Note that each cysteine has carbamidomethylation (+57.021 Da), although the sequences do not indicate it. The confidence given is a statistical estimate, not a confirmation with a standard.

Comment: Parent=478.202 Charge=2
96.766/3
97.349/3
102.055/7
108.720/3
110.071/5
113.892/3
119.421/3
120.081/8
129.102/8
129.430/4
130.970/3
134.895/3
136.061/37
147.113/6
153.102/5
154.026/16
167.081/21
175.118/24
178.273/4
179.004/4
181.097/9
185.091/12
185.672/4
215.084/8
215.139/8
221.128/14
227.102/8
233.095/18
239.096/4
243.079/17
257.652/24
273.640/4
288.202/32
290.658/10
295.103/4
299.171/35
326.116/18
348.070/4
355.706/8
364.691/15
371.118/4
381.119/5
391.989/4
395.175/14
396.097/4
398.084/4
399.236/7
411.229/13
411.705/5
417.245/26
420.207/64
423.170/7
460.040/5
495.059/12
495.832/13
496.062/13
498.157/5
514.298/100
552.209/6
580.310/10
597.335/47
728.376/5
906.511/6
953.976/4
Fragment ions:
y(1) +R 175.118
y(2) +I 288.202
y(3) +E 417.245
y(4) +P 514.298
y(4)^2 257.652
y(3)-H2O 399.236
y(5)-H3PO4 597.335
y(5)-H3PO4^2 299.171
y(6)-H3PO4 728.376
y(6)-H3PO4^2 364.691
b(2)-H2O 243.079
a(1) 102.055
a(2) 233.095
int PE 227.102
ID: EMT(+79.97)PEIR
ID confidence: 99%
Modified residues: phosphorylation on T3
Chemical formula: C36H63N10O16PS
Monoisotopic mass: 954.3882 Da
Explained intensity: 45%
Cleavages seen: 4 of 6
Residues the ladder does not order: E1-T3

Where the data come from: Species in the dataset: Saccharomyces cerevisiae and Homo sapiens. The spectra were recorded on Orbitrap Fusion Lumos.